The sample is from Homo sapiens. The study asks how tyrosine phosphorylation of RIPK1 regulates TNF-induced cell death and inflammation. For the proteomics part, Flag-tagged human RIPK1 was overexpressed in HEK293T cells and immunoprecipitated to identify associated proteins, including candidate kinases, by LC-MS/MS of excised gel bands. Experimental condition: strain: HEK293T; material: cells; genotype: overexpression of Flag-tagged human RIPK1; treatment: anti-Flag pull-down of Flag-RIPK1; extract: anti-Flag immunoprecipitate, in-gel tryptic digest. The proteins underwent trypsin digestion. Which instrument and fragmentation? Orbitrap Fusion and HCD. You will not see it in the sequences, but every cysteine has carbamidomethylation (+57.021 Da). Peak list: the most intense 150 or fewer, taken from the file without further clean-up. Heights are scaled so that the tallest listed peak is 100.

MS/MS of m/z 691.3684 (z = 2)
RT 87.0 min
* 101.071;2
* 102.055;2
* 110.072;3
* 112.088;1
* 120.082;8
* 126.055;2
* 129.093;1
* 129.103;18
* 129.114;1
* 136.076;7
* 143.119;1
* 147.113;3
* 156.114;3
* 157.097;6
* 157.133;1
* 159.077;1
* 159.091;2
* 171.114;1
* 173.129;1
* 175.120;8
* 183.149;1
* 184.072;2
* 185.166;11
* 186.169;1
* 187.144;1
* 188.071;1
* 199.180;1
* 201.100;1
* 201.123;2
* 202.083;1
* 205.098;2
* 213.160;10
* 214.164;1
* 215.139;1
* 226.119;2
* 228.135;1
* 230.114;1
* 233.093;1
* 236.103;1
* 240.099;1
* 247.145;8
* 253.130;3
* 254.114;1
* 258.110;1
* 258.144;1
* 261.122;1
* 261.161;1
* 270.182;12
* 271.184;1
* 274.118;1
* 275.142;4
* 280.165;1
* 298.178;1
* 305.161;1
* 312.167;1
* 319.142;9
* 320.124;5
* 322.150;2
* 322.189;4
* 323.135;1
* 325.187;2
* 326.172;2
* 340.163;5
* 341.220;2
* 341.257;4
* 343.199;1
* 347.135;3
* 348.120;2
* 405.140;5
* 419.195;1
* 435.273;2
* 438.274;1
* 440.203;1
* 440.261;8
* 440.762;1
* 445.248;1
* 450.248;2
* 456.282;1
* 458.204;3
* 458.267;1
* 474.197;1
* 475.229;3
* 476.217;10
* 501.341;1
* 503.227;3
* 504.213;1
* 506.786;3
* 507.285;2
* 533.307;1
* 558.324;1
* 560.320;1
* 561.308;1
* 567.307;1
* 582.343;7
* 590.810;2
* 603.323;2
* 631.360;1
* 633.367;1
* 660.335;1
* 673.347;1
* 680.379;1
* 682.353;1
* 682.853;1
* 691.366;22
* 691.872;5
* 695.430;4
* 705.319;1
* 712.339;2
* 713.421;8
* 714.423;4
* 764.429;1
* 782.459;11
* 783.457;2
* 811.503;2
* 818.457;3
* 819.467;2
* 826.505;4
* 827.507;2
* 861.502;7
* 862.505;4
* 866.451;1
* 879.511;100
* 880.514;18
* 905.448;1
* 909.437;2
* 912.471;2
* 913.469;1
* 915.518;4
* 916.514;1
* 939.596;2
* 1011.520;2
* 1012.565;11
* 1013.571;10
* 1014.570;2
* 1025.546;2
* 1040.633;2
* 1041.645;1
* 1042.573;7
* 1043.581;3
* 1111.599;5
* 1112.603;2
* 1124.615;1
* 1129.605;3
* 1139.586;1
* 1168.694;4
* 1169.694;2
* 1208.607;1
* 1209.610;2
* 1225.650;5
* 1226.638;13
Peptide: GVNS[-18.0106]YPSLFIFR - 90%
PTMs: dehydration on S4 | Theoretical neutral mass: 1380.7190 Da | Intensity explained: 54% | Cleavages seen: 10 of 11 | Protein match: DnaJ homolog subfamily C member 10 (DNAJC10, Q8IXB1) | Taxon: Homo sapiens | Order not shown by the fragments: G1-V2
Peaks accounted for: 879.511 (y7); 691.366 (parent^2); 129.103 (a2); 880.514 (y7+i); 782.459 (y6); 120.082 (Imm-F); 175.120 (y1); 440.261 (y7^2); 582.343 (y4); 136.076 (Imm-Y); 861.502 (y7-H2O); 1042.573 (y8); 157.097 (b2); 1111.599 (y9); 691.872 (parent^2+i); 1225.650 (y10); 340.163 (b4); 695.430 (y5); 862.505 (y7-H2O+i); 322.189 (y2); 1043.581 (y8+i); 475.229 (a5); 503.227 (b5); 347.135 (internal NS[-18.0106]Y); 253.130 (b3-H2O); 1112.603 (y9+i); 201.123 (internal SL); 322.150 (b4-H2O); 435.273 (y3); 1209.610 (y10-NH3+i); 184.072 (internal NS[-18.0106]); 783.457 (y6+i); 1025.546 (y8-NH3); 205.098 (internal S[-18.0106]Y-CO); 298.178 (internal PSL); 254.114 (b3-NH3); 445.248 (internal PSLF); 173.129 (internal SL-CO); 1208.607 (y10-NH3); 261.161 (internal LF); 312.167 (a4); 323.135 (b4-NH3); 305.161 (y2-NH3); 233.093 (internal S[-18.0106]Y); 280.165 (internal PSL-H2O); 129.114 (Imm-R); 261.122 (internal YP); 112.088 (Imm-R-NH3); 440.762 (y7^2+i)